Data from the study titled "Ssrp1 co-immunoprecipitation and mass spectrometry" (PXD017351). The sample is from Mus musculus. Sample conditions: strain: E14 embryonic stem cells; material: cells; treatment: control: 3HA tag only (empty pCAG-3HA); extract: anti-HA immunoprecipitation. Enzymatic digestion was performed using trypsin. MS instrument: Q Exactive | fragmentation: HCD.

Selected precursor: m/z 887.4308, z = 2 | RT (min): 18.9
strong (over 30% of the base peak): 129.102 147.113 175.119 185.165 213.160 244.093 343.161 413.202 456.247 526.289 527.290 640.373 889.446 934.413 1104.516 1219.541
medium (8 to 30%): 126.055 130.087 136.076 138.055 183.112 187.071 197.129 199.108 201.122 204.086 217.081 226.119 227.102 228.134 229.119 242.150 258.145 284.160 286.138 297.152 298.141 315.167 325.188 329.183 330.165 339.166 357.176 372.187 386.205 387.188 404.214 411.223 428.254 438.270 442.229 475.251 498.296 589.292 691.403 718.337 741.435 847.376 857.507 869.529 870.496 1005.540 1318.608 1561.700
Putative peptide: VLGGEVDGLSEENAQEK (confident)
Elemental formula: C73H120N20O31
Monoisotopic mass: 1772.8428 Da
Backbone bonds with an ion: 11 of 16
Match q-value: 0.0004
Source protein: RecQ-mediated genome instability protein 1 (Rmi1, Q9D4G9)
Taxon: Mus musculus
Measured neutral mass: 1772.847 Da
Marked peaks: 185.165 -> a(2) | 129.102 -> y(1)-H2O | 1219.541 -> y(11) | 934.413 -> y(8) | 244.093 -> int. GGE | 1104.516 -> y(10) | 343.161 -> int. GGEV | 213.160 -> b(2) | 147.113 -> y(1) | 456.247 -> b(5) | 589.292 -> y(5) | 357.176 -> int. LGGE | 1318.608 -> y(12) | 718.337 -> y(6) | 387.188 -> y(3)-NH3 | 228.134 -> int. LGG | 1561.700 -> y(15) | 475.251 -> y(4) | 130.087 -> y(1)-NH3 | 330.165 -> int. LSE | 386.205 -> y(3)-H2O | 258.145 -> y(2)-H2O | 404.214 -> y(3) | 286.138 -> int. GEV | 847.376 -> y(7)